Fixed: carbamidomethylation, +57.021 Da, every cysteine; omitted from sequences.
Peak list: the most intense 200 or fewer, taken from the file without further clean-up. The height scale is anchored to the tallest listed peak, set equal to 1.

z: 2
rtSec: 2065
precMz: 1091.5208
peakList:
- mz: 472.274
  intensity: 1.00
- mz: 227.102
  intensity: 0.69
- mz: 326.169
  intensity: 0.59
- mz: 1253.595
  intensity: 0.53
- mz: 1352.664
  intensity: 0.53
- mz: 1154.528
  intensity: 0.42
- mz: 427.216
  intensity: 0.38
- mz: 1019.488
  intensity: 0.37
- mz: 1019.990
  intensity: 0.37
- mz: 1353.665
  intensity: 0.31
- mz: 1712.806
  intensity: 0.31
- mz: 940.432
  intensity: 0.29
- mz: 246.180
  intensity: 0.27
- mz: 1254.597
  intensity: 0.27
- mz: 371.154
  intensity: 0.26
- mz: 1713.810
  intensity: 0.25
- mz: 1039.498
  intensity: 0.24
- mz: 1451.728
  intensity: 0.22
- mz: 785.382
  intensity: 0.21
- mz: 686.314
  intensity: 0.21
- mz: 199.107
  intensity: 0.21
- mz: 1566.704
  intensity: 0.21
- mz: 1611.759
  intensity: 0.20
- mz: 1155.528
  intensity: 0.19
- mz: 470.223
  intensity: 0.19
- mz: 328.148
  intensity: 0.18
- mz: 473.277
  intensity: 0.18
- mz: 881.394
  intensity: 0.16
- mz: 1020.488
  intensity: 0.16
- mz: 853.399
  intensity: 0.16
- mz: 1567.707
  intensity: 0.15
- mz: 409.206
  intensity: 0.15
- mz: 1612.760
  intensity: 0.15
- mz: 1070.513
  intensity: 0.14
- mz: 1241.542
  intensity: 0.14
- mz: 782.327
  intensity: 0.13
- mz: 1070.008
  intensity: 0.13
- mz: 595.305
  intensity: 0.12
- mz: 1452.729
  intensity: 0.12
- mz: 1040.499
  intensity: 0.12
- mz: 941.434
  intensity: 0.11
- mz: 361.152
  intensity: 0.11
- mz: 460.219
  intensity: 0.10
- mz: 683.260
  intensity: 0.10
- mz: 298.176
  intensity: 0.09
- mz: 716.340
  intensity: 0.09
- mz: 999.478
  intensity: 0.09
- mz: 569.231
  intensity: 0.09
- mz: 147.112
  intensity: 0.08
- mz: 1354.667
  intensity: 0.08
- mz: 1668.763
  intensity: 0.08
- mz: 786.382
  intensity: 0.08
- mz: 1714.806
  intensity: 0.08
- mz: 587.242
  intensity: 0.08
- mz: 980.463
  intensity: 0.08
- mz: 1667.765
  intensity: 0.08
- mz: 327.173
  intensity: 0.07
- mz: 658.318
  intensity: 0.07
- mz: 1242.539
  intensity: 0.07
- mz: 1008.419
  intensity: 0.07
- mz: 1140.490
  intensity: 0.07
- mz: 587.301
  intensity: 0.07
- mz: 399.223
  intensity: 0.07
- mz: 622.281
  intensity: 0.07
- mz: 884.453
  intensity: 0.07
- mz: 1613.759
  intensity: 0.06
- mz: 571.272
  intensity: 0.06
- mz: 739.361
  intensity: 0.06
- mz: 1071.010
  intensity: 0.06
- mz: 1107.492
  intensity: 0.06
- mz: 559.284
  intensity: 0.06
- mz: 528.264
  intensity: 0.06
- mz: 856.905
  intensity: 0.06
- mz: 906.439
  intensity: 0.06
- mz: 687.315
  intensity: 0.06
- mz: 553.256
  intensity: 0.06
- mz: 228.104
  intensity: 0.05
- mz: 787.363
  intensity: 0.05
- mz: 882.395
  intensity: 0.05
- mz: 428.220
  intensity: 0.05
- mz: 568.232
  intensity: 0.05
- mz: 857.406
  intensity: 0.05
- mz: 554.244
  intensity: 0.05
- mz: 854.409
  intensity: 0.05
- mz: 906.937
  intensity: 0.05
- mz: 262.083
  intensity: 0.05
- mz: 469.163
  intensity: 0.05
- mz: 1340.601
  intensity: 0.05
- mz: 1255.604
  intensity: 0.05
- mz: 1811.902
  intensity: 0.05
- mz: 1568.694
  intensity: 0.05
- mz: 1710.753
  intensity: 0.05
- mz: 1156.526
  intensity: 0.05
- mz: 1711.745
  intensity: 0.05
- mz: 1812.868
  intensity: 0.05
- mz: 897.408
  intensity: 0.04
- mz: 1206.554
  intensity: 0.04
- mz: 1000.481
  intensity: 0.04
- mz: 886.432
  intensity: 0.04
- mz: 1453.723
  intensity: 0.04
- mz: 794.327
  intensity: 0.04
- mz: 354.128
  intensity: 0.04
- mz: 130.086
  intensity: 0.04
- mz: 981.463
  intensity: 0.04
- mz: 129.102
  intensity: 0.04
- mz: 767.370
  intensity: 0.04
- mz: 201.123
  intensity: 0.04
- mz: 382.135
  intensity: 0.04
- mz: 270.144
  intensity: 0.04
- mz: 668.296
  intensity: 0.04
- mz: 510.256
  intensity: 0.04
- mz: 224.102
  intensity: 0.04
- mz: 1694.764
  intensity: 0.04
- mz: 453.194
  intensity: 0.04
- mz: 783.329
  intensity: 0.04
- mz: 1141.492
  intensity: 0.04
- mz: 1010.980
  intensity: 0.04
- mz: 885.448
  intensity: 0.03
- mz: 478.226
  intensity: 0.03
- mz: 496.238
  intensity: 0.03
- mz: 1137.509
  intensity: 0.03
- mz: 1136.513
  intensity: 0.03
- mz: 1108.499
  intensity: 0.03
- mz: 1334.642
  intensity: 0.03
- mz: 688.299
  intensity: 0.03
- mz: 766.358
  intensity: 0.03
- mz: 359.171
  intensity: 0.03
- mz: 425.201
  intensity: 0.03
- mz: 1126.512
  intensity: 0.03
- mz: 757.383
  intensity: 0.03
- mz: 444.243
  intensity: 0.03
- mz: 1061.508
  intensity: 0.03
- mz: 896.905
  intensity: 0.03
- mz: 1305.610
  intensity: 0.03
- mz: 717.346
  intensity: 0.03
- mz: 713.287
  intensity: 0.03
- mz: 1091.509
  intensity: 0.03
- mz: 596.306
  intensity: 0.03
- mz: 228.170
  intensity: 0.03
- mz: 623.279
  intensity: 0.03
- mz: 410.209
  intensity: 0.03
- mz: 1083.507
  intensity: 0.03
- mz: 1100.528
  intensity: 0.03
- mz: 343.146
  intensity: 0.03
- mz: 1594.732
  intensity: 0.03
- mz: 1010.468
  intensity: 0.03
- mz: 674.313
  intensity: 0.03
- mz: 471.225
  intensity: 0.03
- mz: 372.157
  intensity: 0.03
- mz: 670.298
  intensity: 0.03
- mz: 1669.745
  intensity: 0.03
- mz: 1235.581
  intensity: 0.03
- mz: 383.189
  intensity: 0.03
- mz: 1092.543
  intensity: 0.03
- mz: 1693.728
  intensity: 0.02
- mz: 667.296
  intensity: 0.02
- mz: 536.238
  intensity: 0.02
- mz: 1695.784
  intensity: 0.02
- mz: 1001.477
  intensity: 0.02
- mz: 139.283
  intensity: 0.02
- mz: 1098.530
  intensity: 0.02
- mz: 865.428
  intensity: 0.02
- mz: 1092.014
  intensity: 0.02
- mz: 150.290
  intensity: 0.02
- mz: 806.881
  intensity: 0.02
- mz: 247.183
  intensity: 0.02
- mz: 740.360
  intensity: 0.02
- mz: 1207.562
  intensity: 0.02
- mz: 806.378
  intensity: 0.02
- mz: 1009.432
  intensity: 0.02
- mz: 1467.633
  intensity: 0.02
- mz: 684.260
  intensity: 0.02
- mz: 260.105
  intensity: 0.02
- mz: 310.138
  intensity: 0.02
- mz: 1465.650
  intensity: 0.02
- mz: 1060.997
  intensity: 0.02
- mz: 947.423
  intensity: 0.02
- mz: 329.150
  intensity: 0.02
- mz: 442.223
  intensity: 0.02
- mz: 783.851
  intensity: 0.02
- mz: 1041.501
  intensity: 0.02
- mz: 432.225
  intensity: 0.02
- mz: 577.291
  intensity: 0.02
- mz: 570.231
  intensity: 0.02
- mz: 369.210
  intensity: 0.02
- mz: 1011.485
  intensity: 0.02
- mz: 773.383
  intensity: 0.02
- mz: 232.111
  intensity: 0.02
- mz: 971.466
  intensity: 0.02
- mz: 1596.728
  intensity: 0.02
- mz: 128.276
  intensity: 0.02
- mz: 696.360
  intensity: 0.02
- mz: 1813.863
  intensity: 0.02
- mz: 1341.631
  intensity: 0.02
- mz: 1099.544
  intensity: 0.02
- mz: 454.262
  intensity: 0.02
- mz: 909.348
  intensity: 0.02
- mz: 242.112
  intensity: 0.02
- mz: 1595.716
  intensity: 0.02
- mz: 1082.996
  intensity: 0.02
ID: (+43.01)-TPEVTCVVVDVSHEDPEVK (good, 85%)
Modified residues: carbamylation on the N-terminus
Molecular formula: C92H148N24O35S
Theoretical neutral mass: 2181.0260 Da
Share of listed intensity explained: 68%
Bonds covered: 17 of 18
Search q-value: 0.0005
Measured neutral mass: 2181.027 Da
Annotated peaks:
* 129.10 = y(1)-H2O
* 130.09 = y(1)-NH3
* 147.11 = y(1)
* 199.11 = int. PE-CO
* 201.12 = int. VT
* 224.10 = b(2)-H2O
* 227.10 = int. PE
* 228.10 = int. PE+i
* 228.17 = y(2)-H2O
* 232.11 = int. CV-CO
* 242.11 = b(2)
* 246.18 = y(2)
* 247.18 = y(2)+i
* 260.11 = int. CV
* 262.08 = int. TC
* 326.17 = int. PEV
* 327.17 = int. PEV+i
* 359.17 = int. CVV
* 361.15 = int. VTC
* 371.15 = b(3)
* 372.16 = b(3)+i
* 382.14 = int. HED
* 427.22 = int. PEVT
* 428.22 = int. PEVT+i
* 454.26 = y(4)-H2O
* 460.22 = int. VTCV
* 469.16 = int. SHED
* 470.22 = b(4)
* 471.23 = b(4)+i
* 472.27 = y(4)
* 473.28 = y(4)+i
* 553.26 = b(5)-H2O
* 571.27 = b(5)
* 587.24 = int. PEVTC
* 587.30 = y(5)
* 686.31 = int. PEVTCV
* 687.32 = int. PEVTCV+i
* 713.29 = b(6)-H2O
* 716.34 = y(6)
* 717.35 = y(6)+i
* 806.38 = y(14)^2
* 806.88 = y(14)^2+i
* 853.40 = y(7)
* 854.41 = y(7)+i
* 856.91 = y(15)^2
* 857.41 = y(15)^2+i
* 906.44 = y(16)^2
* 906.94 = y(16)^2+i
* 940.43 = y(8)
* 941.43 = y(8)+i
* 1019.49 = y(18)^2
* 1019.99 = y(18)^2+i
* 1020.49 = y(18)^2+2i
* 1039.50 = y(9)
* 1040.50 = y(9)+i
* 1041.50 = y(9)+2i
* 1083.00 = p-NH3^2
* 1083.51 = p-NH3^2+i
* 1091.51 = p^2
* 1092.01 = p^2+i
* 1136.51 = y(10)-H2O
* 1137.51 = y(10)-NH3
* 1154.53 = y(10)
* 1155.53 = y(10)+i
* 1156.53 = y(10)+2i
* 1235.58 = y(11)-H2O
* 1253.60 = y(11)
* 1254.60 = y(11)+i
* 1255.60 = y(11)+2i
* 1334.64 = y(12)-H2O
* 1352.66 = y(12)
* 1353.67 = y(12)+i
* 1354.67 = y(12)+2i
* 1451.73 = y(13)
* 1452.73 = y(13)+i
* 1453.72 = y(13)+2i
* 1594.73 = y(14)-NH3
* 1595.72 = b(14)
* 1596.73 = b(14)+i
* 1611.76 = y(14)
* 1612.76 = y(14)+i
* 1613.76 = y(14)+2i
* 1710.75 = b(15)
* 1711.75 = b(15)+i
* 1712.81 = y(15)
* 1713.81 = y(15)+i
* 1714.81 = y(15)+2i

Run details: Origin (species): Homo sapiens. enzyme=trypsin. Instrument used: Q Exactive HF. Fragmentation used: HCD.